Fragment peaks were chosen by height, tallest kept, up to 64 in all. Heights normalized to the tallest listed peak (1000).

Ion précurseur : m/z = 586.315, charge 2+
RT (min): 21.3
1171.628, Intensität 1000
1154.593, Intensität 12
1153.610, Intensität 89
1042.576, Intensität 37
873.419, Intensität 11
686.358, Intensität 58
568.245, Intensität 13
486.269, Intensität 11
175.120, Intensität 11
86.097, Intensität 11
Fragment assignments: y1 +R at 175.120 | y7 at 686.358 | y10 +SLR at 1042.576 | b4 at 486.269 | imm L/I at 86.097
Best candidate: ESLRPAAGQSR [highly likely]
Modifications: none | Molecular formula: C47H82N18O17 | Share of listed intensity explained: 10% | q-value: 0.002 | Species: Homo sapiens | Precursor neutral mass: 1170.615 Da | Order not fixed by the main ion series: S2-R4, P5-S10

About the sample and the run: Material from Homo sapiens was analysed. Sample conditions: extract: MHC class I immunoprecipitated peptides. The analysis was done without digesting the sample with a protease. Analysis was carried out on orbitrap.